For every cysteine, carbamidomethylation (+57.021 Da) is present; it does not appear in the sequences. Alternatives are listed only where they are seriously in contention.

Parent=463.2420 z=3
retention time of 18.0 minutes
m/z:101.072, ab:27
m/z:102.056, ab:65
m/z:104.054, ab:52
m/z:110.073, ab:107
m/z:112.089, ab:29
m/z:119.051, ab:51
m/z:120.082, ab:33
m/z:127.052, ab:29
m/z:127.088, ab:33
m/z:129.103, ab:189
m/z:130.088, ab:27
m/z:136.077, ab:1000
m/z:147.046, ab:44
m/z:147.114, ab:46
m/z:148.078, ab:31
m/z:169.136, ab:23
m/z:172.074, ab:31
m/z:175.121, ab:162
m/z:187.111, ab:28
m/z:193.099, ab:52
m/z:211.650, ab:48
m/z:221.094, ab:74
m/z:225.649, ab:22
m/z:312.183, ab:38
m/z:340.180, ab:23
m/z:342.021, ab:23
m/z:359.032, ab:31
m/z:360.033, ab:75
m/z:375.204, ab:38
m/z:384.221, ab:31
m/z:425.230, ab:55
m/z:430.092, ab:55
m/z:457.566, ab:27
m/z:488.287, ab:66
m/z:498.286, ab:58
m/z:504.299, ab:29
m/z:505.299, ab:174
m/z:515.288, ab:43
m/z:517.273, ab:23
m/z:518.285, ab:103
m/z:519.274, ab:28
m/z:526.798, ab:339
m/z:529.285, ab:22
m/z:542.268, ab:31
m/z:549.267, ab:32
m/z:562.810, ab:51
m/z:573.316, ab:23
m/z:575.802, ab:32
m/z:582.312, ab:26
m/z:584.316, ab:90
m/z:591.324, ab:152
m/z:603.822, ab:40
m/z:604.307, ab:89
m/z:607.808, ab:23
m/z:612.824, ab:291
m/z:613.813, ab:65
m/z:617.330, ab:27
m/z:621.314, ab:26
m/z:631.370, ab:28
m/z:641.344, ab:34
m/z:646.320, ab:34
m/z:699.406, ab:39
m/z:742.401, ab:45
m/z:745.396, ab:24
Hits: unassigned

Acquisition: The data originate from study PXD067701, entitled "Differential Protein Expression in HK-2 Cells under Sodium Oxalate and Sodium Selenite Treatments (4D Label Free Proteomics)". Sample from Homo sapiens. The sample: strain: HK-2; material: cells. Digested with trypsin. The measurements used Q Exactive as the mass spectrometer and HCD for fragmentation.